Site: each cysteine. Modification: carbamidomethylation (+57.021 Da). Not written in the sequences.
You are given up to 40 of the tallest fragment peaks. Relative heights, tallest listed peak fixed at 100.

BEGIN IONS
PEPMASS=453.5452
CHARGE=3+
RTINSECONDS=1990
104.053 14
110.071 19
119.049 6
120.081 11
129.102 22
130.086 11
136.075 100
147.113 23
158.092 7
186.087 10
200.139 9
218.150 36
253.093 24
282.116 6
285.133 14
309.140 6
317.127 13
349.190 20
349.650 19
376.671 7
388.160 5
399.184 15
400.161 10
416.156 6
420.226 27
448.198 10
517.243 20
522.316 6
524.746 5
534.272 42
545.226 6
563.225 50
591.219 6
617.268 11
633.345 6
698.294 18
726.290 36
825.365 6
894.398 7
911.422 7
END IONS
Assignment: YFHDYVNAMAK (99%)
Mods: none
Calculated mass: 1357.6125 Da
Error: +0.9 ppm
Bond coverage: 9 of 10
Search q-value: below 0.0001
Source protein: beta-glucosidase (SMACR_02293, A0A8S8ZHS7)
Protein positions: 402-412
Species: Sordaria macrospora
Neutral mass: 1357.614 Da
Fragment matches:
147.113 → y1
218.150 → y2
349.190 → y3
420.226 → y4
534.272 → y5
633.345 → y6
911.422 → y8
524.746 → y9^2
448.198 → b3
563.225 → b4
282.116 → b4^2
726.290 → b5
825.365 → b6
129.102 → y1-H2O
130.086 → y1-NH3
200.139 → y2-H2O
517.243 → y5-NH3
894.398 → y8-NH3
698.294 → a5
158.092 → internal-NA-CO
186.087 → internal-NA
253.093 → internal-HD
285.133 → internal-FH
317.127 → internal-NAM
400.161 → internal-FHD
416.156 → internal-HDY
104.053 → Imm-M
110.071 → Imm-H
120.081 → Imm-F
136.075 → Imm-Y

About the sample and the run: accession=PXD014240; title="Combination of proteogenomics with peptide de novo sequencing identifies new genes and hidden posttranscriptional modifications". The sample was prepared from Sordaria macrospora. Experimental condition: strain: R19027 (wild type); genotype: wild type; genome: PRJNA391581; material: mycelium; time: 7 days; medium: BMM liquid medium; method: trypsin digestion, pH 8. Protein cleavage by trypsin.